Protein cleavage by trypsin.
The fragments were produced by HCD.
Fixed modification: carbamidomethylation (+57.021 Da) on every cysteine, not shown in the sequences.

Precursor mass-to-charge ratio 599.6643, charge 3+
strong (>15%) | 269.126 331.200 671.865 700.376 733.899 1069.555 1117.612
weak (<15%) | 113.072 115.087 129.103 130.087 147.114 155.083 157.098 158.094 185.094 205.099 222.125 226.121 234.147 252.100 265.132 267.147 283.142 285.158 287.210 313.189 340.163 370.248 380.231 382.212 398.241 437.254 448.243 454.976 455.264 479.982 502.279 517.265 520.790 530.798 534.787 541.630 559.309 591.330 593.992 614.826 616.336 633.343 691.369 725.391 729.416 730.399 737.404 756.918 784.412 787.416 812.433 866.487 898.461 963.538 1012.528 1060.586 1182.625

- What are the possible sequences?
  RQLGPQGPPHLVADPSK 90%

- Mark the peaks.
  129.10 -> y1-H2O | 130.09 -> y1-NH3 | 147.11 -> y1 | 155.08 -> int(GP) | 157.10 -> y3-H2O++ | 185.09 -> int(PS) | 226.12 -> int(PQ) | 234.15 -> y2 | 283.14 -> int(GPQ) | 313.19 -> y3-H2O | 331.20 -> y3 | 340.16 -> int(GPQG) | 517.27 -> y5 | 530.80 -> y10++ | 534.79 -> b10++ | 559.31 -> y11++ | 591.33 -> b11++ | 593.99 -> precursor-NH3+++ | 614.83 -> y12-NH3++ | 616.34 -> y6 | 633.34 -> int(PHLVAD) | 671.87 -> y13++ | 691.37 -> y14-H2O++ | 700.38 -> y14++ | 725.39 -> b14-NH3++ | 729.42 -> y7 | 733.90 -> b14++ | 737.40 -> b7 | 756.92 -> y15++ | 812.43 -> y16-NH3++ | 866.49 -> y8 | 963.54 -> y9 | 1060.59 -> y10 | 1117.61 -> y11

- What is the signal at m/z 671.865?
  That peak, m/z 671.865, is y13++: the last 13 residues (PQGPPHLVADPSK), charge 2+.

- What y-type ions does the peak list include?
  y1, y2, y3, y5, y6, y7, y8, y9, y10, y11, y13, y14 and y15.